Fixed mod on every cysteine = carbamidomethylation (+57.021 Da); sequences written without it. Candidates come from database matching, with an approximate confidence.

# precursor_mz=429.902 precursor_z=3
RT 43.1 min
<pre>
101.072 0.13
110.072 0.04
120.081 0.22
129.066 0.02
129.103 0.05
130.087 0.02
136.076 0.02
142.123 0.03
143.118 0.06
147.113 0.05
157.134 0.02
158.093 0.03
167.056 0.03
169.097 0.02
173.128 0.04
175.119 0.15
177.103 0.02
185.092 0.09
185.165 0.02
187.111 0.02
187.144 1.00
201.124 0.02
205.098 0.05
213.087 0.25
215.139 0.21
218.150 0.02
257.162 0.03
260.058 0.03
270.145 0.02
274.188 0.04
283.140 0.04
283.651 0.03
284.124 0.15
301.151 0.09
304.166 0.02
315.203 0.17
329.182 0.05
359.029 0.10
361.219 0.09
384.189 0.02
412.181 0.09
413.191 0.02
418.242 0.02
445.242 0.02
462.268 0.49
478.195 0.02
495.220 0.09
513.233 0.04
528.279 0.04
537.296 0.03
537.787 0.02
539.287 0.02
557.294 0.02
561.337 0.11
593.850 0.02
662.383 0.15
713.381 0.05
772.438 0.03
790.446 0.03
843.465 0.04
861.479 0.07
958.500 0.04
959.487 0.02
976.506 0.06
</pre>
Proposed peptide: TLPDAQTVTSVR
Match confidence: confident
Alternative assignments: none found
Chemical formula: C54H94N16O20 | Calculated monoisotopic mass: 1286.6830 Da | Matched intensity: 73% | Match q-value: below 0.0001 | From protein: ferredoxin--NADP(+) reductase (Pden_0658, A1AZS6) | Location: 16-27 | Observed mass: 1286.684 Da
Labelled peaks:
187.144,a2
462.268,y4
213.087,PD internal
215.139,b2
662.383,y6
175.119,y1
284.124,PDA internal
101.072,imm(Q)
561.337,y5
361.219,y3
412.181,PDAQ internal
185.092,PD-CO internal
301.151,AQT internal
861.479,y8
976.506,y9
329.182,QTV internal
958.500,y9-H2O
513.233,PDAQT internal
843.465,y8-H2O
274.188,y2
173.128,TV-CO internal
528.279,y10-H2O(2+)
283.140,AQT-H2O internal
790.446,y7
158.093,y1-NH3
772.438,y7-H2O
257.162,y2-NH3
959.487,y9-NH3
201.124,TV internal
445.242,y4-NH3

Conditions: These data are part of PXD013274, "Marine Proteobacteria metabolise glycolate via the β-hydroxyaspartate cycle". The sample was obtained from Paracoccus denitrificans PD1222. The study asks how marine Proteobacteria assimilate glyoxylate derived from glycolate, and proposes the β-hydroxyaspartate cycle. The proteome of Paracoccus denitrificans grown on glycolate was compared with growth on succinate, with four replicate cultures per carbon source. The sample: strain: PD1222; material: cells; time: mid-exponential phase; extract: SDS lysate, tryptic peptides (SP3). Protease for the digest: trypsin. MS/MS acquired on Q Exactive.